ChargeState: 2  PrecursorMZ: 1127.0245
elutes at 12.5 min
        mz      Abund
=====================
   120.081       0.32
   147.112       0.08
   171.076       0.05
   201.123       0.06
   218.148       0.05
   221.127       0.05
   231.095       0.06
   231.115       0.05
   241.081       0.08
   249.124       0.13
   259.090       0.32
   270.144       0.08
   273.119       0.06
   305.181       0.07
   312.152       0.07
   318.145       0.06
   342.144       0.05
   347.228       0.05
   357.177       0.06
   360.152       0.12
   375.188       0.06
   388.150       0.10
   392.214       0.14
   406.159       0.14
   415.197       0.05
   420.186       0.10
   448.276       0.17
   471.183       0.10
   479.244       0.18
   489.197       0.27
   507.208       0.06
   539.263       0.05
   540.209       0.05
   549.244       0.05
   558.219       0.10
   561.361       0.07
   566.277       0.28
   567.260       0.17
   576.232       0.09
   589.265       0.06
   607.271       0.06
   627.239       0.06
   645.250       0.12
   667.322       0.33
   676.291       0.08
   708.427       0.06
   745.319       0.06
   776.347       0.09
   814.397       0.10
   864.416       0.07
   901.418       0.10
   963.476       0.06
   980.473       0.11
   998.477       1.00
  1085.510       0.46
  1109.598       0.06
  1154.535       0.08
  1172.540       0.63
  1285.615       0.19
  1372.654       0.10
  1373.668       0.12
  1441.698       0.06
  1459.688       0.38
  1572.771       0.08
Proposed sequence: EEFTSSLSSLSSPSFTSSSSAK
Assignment confidence: almost certain, 99%
Formula: C95H149N23O40; Precursor error: +0.5 ppm; Matched intensity: 74%; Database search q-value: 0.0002; Observed mass: 2252.034 Da
What each peak is:
998.48 y10
1172.54 y12
1085.51 y11
1459.69 y15
667.32 y7
259.09 b2
120.08 Imm-F
566.28 y6
489.20 b4-H2O
1285.62 y13
479.24 y5
406.16 b3
392.21 y4
249.12 int FT
1373.67 y14 M+1
980.47 y10-H2O
814.40 y8
388.15 b3-H2O
1372.65 y14
901.42 y9
576.23 b5-H2O
776.35 b7-H2O
1572.77 y16
1154.54 y12-H2O
147.11 y1
241.08 b2-H2O
305.18 y3
231.10 a2
201.12 y2-NH3
507.21 b4
607.27 int PSFTSS
375.19 y4-NH3
218.15 y2
221.13 int FT-CO
549.24 y6-NH3

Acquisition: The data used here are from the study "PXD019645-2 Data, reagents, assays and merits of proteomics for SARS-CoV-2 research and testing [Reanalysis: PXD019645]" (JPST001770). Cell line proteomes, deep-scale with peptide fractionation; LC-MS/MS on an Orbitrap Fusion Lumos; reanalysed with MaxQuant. Proteins were subjected to digestion with trypsin. MS used: Orbitrap Fusion Lumos.